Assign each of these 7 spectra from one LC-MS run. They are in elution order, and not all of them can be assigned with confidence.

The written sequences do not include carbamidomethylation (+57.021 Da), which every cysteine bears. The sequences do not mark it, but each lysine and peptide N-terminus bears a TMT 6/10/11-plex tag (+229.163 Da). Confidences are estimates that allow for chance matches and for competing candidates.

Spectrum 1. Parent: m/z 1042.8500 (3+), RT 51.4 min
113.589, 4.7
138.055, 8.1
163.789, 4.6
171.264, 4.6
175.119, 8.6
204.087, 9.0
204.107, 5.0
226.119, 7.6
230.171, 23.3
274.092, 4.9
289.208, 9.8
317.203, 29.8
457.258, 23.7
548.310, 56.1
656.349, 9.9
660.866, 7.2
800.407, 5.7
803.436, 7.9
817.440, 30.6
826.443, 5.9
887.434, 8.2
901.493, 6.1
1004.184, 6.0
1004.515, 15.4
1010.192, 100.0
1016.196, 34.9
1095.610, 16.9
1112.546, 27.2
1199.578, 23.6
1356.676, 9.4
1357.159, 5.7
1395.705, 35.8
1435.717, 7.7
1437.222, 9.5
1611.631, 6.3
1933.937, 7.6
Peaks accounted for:
ion	m/z
y1	175.119
int(PQ)	226.119
tag ion	230.171
a1	289.208
b1	317.203
b6++	457.258
b8-H3PO4++	548.310
y5	656.349
b10-H3PO4++	660.866
y7	800.407
b13-H3PO4++	817.440
y8	887.434
parent-H3PO4+++	1010.192
b8-H3PO4	1095.610
y10	1112.546
y11	1199.578
y25-H3PO4++	1356.676
y13	1395.705
y18	1933.937
Sequence: SPSQQRLS[+79.9663]PQGQQPVSPQSGSPQQQR
How sure: 90%
Cleavages seen: 10 of 25 | Protein match: Synapsin-3 (Syn3, Q8JZP2) | Observed mass: 3125.528 Da | Order not fixed by the main ion series: P2-R6, L7-S8, P9-Q13, P14-V15, P17-Q18, G20-S21, P22-Q25

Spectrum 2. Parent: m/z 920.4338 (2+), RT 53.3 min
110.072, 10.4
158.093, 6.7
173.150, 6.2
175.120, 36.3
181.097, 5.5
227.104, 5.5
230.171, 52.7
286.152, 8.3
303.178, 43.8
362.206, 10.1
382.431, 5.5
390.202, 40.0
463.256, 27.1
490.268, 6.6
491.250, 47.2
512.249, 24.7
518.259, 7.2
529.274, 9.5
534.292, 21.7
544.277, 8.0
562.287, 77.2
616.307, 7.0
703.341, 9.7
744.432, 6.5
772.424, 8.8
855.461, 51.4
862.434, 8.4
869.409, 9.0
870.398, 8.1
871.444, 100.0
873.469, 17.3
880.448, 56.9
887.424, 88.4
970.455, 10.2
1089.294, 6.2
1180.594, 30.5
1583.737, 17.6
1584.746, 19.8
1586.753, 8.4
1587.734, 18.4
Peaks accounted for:
ion	m/z
y1-NH3	158.093
y1	175.120
int(PE)	227.104
tag ion	230.171
y2-NH3	286.152
y2	303.178
a1	362.206
b1	390.202
a2	463.256
b2	491.250
y4-NH3	512.249
y4	529.274
a3	534.292
b3-H2O	544.277
b3	562.287
y5	616.307
y6	703.341
a5	744.432
b5	772.424
b6-H3PO4	855.461
y8-H2O	869.409
y8-NH3	870.398
parent-H3PO4++	871.444
y8	887.424
y9-H3PO4	970.455
y11-H3PO4	1180.594
Sequence: CTAPLT[+79.9663]PSSSPEQR
How sure: 98%
Cleavages seen: 10 of 13 | Protein match: Serine/threonine-protein phosphatase 6 regulatory subunit 3 (Ppp6r3, Q922D4) | Observed mass: 1838.853 Da | Order not fixed by the main ion series: P4-L5, P7-S8, P11-E12

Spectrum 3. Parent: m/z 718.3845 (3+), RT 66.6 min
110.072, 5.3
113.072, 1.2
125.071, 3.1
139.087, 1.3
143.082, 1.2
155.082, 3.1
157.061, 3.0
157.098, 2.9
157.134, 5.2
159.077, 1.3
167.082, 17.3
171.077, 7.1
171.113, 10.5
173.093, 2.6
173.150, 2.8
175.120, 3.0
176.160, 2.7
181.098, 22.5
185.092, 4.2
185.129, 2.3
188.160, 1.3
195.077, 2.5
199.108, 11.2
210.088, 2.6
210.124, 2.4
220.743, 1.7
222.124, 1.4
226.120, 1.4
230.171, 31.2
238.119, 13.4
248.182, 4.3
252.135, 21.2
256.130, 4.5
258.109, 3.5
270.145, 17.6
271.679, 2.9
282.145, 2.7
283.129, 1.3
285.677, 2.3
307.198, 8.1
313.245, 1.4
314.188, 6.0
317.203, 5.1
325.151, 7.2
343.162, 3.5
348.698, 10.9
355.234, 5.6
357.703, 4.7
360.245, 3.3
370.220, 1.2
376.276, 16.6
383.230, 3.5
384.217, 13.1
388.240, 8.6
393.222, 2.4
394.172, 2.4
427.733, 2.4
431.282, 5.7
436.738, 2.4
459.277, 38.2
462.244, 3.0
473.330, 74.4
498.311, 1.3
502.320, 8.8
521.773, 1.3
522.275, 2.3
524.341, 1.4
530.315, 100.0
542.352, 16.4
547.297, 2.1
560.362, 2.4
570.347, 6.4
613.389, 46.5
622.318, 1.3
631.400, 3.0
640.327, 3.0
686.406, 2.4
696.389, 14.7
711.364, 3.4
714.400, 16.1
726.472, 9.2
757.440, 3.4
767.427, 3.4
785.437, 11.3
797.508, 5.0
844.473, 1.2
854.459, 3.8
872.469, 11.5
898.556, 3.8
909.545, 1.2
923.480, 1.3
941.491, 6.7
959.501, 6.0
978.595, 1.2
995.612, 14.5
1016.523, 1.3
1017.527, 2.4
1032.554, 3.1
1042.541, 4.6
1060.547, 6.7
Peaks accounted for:
ion	m/z
int(AA)	143.082
int(TA-H2O)	155.082
int(PS-CO)	157.098
int(AI-CO)	157.134
int(SA)	159.077
int(PS-H2O)	167.082
int(TP-CO)	171.113
int(TA)	173.093
int(TP-H2O)	181.098
int(PS)	185.092
int(AI)	185.129
int(TP)	199.108
tag ion	230.171
int(APS-H2O)	238.119
int(PTA-H2O)	252.135
int(APS)	256.130
int(PTA)	270.145
y3-H3PO4++	271.679
y4-H3PO4++	307.198
b1	317.203
int(PSAS)	343.162
a2	360.245
y1	376.276
int(PTAI)	383.230
b2	388.240
a3	431.282
b3	459.277
y2	473.330
y8-H3PO4++	498.311
a4	502.320
b4	530.315
y3-H3PO4	542.352
y8++	547.297
y4-H3PO4	613.389
y3-H2O	622.318
y3	640.327
a6	686.406
b6-H2O	696.389
y4	711.364
b6	714.400
y5-H3PO4	726.472
a7	757.440
b7-H2O	767.427
b7	785.437
y6-H3PO4	797.508
a8	844.473
b8-H2O	854.459
b8	872.469
y7-H3PO4	898.556
b9-H2O	941.491
b9	959.501
y8-H3PO4	995.612
a10	1032.554
b10-H2O	1042.541
b10	1060.547
Sequence: SAAAPSASSTPTAIAS[+79.9663]PK
How sure: 99%
Cleavages seen: 13 of 17 | Protein match: Gamma-aminobutyric acid receptor subunit alpha-3 (Gabra3, P26049) | Observed mass: 2152.132 Da | Order not fixed by the main ion series: P5-S6, P11-I14

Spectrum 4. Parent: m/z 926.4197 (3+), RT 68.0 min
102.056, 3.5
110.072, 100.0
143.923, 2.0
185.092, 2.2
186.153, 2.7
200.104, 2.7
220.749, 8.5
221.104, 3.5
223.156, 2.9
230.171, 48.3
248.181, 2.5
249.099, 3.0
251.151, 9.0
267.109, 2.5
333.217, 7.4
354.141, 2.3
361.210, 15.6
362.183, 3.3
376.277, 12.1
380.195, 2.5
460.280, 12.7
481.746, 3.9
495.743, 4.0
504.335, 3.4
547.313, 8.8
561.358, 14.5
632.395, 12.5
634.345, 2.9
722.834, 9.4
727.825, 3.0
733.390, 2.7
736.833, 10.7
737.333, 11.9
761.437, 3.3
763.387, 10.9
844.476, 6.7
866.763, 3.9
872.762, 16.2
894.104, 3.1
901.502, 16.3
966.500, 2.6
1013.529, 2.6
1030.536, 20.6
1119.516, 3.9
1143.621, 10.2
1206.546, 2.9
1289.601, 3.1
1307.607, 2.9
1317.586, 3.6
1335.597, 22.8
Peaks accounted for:
ion	m/z
immonium E	102.056
immonium H	110.072
int(HL-CO)	223.156
tag ion	230.171
int(EH-H2O)	249.099
int(HL)	251.151
int(EH)	267.109
a1	333.217
int(SEH)	354.141
b1	361.210
int(EHL-H2O)	362.183
y1	376.277
int(EHL)	380.195
b2	460.280
y2	504.335
b3	547.313
y3	561.358
y4	632.395
b4	634.345
b12-H3PO4++	736.833
b12-H3PO4++ isotope	737.333
y5	761.437
b5	763.387
y6-CH4SO	844.476
y7-CH4SO	901.502
y8-CH4SO	1030.536
b9-H3PO4	1119.516
y9-CH4SO	1143.621
b10-H3PO4	1206.546
b11-H3PO4	1335.597
Sequence: MVSSEGS[+79.9663]TESEHLEGM[+15.9949]EAGQK
How sure: 60%
Lower-ranked matches: MVSSEGST[+79.9663]ESEHLEGM[+15.9949]EAGQK (35%)
Too few site-determining ions to place the modification firmly.
Protein match: Liprin-alpha-2 (Ppfia2, Q8BSS9) | Observed mass: 2776.237 Da

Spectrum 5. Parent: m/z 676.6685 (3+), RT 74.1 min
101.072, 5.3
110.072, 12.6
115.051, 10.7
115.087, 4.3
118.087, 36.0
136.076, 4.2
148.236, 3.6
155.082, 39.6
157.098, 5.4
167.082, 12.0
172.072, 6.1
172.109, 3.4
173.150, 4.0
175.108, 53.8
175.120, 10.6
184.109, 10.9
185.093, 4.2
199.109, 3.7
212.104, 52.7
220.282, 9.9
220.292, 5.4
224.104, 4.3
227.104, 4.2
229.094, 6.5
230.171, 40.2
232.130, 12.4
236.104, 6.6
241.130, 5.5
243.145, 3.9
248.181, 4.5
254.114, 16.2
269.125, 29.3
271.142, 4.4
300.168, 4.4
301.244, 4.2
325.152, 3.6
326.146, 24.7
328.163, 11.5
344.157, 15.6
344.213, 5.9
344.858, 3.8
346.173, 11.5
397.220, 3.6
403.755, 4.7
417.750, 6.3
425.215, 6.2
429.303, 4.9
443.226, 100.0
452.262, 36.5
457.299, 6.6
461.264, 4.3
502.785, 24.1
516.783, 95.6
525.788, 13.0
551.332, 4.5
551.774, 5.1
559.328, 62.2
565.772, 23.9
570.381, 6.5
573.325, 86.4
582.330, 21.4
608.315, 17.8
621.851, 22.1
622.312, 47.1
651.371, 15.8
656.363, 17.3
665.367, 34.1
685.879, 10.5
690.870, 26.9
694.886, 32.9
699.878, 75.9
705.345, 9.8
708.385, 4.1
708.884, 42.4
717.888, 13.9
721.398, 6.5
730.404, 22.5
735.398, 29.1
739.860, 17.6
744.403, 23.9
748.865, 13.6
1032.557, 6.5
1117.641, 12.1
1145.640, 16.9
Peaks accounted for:
ion	m/z
int(GG)	115.051
y1	118.087
int(PG)	155.082
y2-H2O	157.098
int(PS-H2O)	167.082
int(GGG)	172.072
y2	175.108
int(PS)	185.093
int(PGG)	212.104
int(GGGG)	229.094
tag ion	230.171
y3	232.130
int(PGGG)	269.125
y4-H2O	271.142
int(PGGGG)	326.146
y5	346.173
b3++	417.750
y6	443.226
b4-H3PO4++	452.262
b5-H3PO4++	516.783
b5++	565.772
b6-H3PO4++	573.325
b7-H3PO4++	621.851
b6++	622.312
b8-H3PO4++	665.367
b8-H2O++	705.345
b9-H3PO4++	708.884
b10-H3PO4++	744.403
b9-H2O++	748.865
b5-H3PO4	1032.557
b6-H3PO4	1145.640
Sequence: SCKS[+79.9663]ELPSSAPGGGGV
How sure: 80%
Lower-ranked matches: S[+79.9663]CKSELPSSAPGGGGV (20%)
Too few site-determining ions to place the modification firmly.
Protein match: FXYD domain-containing ion transport regulator 7 (Fxyd7, P59648) | Observed mass: 2026.984 Da

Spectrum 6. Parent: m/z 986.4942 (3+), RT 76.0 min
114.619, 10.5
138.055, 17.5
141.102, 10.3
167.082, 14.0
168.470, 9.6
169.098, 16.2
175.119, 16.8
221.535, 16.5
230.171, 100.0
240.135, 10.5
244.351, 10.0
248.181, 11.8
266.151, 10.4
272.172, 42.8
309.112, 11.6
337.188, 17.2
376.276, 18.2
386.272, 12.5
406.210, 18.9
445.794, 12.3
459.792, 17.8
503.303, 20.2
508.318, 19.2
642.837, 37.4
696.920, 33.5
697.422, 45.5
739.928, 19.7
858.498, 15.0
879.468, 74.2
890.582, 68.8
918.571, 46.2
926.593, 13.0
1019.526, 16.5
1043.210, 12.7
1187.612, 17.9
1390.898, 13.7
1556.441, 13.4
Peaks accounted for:
ion	m/z
y1	175.119
tag ion	230.171
int(PAA)	240.135
int(APP)	266.151
y2	272.172
int(PPAA)	337.188
b1	386.272
b7++	459.792
b8++	508.318
y14-H3PO4++	642.837
y9	879.468
a7	890.582
b7	918.571
y11-H3PO4	1019.526
y13-H3PO4	1187.612
Sequence: RAPPGPLPPAAS[+79.9663]PGPPAAS[+79.9663]PPAAPSSPR
How sure: 85%
Lower-ranked matches: something unlisted (15%)
Cleavages seen: 6 of 27 | Protein match: Potassium/sodium hyperpolarization-activated cyclic nucleotide-gated channel 2 (Hcn2, O88703) | Observed mass: 2956.461 Da | Order not fixed by the main ion series: A2-L7, P9-S19, P20-S26

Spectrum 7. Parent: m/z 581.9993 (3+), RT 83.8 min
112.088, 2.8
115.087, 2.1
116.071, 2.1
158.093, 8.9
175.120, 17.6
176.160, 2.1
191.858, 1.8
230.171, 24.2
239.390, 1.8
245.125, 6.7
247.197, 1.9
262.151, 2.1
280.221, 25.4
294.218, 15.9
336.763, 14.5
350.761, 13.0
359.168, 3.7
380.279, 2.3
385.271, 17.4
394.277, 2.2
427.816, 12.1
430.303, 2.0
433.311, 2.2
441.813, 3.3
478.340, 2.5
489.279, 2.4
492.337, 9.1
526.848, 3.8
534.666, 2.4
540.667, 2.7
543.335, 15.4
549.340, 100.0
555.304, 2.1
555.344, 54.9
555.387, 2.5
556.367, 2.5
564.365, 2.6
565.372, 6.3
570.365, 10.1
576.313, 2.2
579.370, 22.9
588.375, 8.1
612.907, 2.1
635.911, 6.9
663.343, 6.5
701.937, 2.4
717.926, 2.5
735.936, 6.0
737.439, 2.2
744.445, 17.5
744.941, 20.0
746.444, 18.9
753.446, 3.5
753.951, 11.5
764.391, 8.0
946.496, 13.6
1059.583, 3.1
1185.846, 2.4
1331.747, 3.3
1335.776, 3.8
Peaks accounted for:
ion	m/z
immonium R-NH3	112.088
y1-NH3	158.093
y1	175.120
tag ion	230.171
y2-NH3	245.125
y2	262.151
b1++	294.218
b2++	350.761
y3-NH3	359.168
b3-H3PO4++	385.271
b4-H3PO4++	441.813
y4	489.279
b5-H3PO4++	492.337
parent-H3PO4+++	549.340
y5	576.313
b7-H3PO4++	579.370
b8-H3PO4++	635.911
y6	663.343
y7	764.391
y9-H3PO4	946.496
y10-H3PO4	1059.583
Sequence: KLS[+79.9663]LTSSLNSR
How sure: 99%
Cleavages seen: 8 of 10 | Protein match: Ras-specific guanine nucleotide-releasing factor 2 (Rasgrf2, P70392) | Observed mass: 1742.976 Da | Order not fixed by the main ion series: S3-L4, L8-N9

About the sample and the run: Sample: Mus musculus. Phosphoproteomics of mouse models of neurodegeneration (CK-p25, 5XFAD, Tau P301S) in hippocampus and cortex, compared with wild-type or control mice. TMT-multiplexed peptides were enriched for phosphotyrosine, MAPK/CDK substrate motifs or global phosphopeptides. Sample details: method: TMT labelled, phosphopeptide enrichment, LC-MS/MS. The protease here was trypsin. Which fragmentation method? HCD.